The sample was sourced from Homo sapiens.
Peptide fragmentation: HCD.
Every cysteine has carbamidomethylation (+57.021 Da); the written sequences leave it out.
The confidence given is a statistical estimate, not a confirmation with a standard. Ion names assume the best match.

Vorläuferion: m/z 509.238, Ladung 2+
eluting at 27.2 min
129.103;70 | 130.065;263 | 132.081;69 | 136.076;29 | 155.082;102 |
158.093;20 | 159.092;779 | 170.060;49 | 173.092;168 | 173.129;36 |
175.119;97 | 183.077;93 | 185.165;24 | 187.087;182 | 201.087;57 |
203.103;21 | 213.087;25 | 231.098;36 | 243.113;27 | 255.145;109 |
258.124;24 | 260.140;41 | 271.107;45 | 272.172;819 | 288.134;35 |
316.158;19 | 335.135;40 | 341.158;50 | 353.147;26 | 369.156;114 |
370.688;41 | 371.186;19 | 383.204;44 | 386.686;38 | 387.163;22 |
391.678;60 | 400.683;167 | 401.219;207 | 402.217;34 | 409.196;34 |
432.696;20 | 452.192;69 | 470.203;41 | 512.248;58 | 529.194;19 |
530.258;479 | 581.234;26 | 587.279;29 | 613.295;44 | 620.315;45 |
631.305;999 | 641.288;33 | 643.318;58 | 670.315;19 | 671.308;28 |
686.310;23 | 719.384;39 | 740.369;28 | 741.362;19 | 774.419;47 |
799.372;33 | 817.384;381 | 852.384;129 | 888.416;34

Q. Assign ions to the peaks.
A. 175.119 -> y1 +R, 272.172 -> y2 +P, 401.219 -> y3 +E, 530.258 -> y4 +E, 631.305 -> y5 +T, 316.158 -> y5²⁺, 817.384 -> y6 +W, 409.196 -> y6²⁺, 888.416 -> y7 +A, 201.087 -> b2 +Q(+0.98)A, 387.163 -> b3 +W, 158.093 -> y1-NH3, 255.145 -> y2-NH3, 383.204 -> y3-H2O, 512.248 -> y4-H2O, 613.295 -> y5-H2O, 799.372 -> y6-H2O, 400.683 -> y6-NH3²⁺, 183.077 -> b2-H2O, 369.156 -> b3-H2O, 470.203 -> b4-H2O, 173.092 -> a2, 203.103 -> int. TE-CO, 213.087 -> int. TE-H2O, 231.098 -> int. TE, 258.124 -> int. AW, 260.140 -> int. WT-CO, 288.134 -> int. WT, 159.092 -> Imm-W

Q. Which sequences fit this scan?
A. Q(+0.98)AWTEEPR 0.99